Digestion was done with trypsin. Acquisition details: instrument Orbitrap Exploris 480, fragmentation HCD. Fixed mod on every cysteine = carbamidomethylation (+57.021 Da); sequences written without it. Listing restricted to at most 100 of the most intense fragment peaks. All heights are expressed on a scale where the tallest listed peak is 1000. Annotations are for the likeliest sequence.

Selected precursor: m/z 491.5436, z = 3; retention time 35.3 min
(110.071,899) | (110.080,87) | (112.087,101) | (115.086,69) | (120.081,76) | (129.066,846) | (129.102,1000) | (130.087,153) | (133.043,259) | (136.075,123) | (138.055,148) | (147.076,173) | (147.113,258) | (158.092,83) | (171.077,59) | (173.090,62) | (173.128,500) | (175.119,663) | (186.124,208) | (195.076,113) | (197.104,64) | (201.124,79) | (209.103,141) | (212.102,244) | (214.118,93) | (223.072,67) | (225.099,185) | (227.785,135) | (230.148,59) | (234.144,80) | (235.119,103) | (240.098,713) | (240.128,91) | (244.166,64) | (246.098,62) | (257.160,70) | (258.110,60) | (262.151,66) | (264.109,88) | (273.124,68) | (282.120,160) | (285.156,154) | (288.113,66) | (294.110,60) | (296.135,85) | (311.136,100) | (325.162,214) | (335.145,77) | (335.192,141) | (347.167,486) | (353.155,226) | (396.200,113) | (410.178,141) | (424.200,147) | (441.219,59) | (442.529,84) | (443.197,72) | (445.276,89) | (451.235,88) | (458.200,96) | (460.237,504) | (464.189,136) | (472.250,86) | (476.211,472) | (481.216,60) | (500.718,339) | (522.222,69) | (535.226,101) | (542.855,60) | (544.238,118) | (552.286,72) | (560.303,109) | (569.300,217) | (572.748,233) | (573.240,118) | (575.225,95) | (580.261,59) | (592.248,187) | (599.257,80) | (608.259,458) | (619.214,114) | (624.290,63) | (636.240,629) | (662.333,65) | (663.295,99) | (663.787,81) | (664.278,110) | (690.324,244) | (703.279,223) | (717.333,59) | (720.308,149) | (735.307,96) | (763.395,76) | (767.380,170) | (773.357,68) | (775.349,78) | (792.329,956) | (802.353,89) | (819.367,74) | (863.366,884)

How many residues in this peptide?
Length: 14 residues.

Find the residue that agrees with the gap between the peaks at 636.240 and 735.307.
Subtraction gives 99.067, which matches the residue mass of valine (V) (99.068).

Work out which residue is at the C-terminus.
R = arginine.

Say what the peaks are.
y1 +R 175.119, y3 +GD 347.167, y4 +E 476.211, y5 +C 636.240, y6 +V 735.307, y7 +G 792.329, y8 +A 863.366, y9²⁺ +H 500.718, y10²⁺ +S 544.238, y11²⁺ +G 572.748, y12²⁺ +A 608.259, b2 +EQ 258.110, b12²⁺ 592.248, y1-NH3 158.092, y2-NH3 273.124, y4-H2O 458.200, y5-NH3 619.214, y10-H2O²⁺ 535.226, y12-H2O²⁺ 599.257, y13-NH3²⁺ 663.787, b2-H2O 240.098, b3-H2O 311.136, b7-H2O 663.295, b7-NH3 664.278, b8-H2O 720.308, b9-H2O 819.367, int(AG) 129.066, int(SH-CO) 197.104, int(HA) 209.103, int(SH) 225.099, int(GSH-H2O) 264.109, int(GSH) 282.120, int(SHA) 296.135, int(AGSH) 353.155, imm H 110.071, imm R-NH3 112.087, imm C(cam) 133.043

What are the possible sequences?
EQAGSHAGVCEGDR, almost certain, 99%
Probably co-isolated: SLKTDDDEPHTSK/3 at m/z 491.57, with y1 147.113, b2 201.124, y2 234.144, y3 335.192, y4 472.250, y5 569.300, b7 775.349